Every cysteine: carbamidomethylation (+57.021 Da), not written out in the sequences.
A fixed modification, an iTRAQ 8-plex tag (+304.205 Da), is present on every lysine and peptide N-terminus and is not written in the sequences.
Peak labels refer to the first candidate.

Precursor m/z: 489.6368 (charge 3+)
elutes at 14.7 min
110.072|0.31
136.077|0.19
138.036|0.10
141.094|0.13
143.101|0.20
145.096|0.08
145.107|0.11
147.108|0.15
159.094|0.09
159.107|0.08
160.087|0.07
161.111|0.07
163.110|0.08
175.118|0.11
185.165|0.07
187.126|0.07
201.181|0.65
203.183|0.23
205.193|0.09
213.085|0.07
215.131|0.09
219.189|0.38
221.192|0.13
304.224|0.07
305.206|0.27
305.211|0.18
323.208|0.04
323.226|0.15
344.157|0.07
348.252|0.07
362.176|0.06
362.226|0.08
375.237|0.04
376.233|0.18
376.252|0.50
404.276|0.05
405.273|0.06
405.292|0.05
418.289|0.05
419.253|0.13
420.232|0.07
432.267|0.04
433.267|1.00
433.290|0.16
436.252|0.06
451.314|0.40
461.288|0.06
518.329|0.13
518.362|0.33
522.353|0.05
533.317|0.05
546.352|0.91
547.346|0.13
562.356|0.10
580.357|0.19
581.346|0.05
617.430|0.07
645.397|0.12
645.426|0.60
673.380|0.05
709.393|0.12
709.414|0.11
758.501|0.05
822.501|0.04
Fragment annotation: 305.211 intact tag | 348.252 a1 | 376.252 b1 | 405.273 a2 | 433.267 b2 | 451.314 y1 | 461.288 y5++ | 518.362 a3 | 546.352 b3 | 562.356 y2-H2O | 580.357 y2 | 645.426 b4 | 709.393 y3 | 758.501 b5 | 822.501 y4
Shortlist: {"AGIVIEEK": "99%"}
Error: -5.4 ppm; Share of listed intensity explained: 44%; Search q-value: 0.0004; Neutral mass: 1465.889 Da

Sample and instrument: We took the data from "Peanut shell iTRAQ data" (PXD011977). Source organism: Arachis hypogaea. Recorded for this sample: run type: fraction series; material: shell; extract: high-pH reversed-phase peptide fraction; itraq channels: mixed treatment conditions. Cleaved with trypsin. Spectra were acquired on TripleTOF 5600.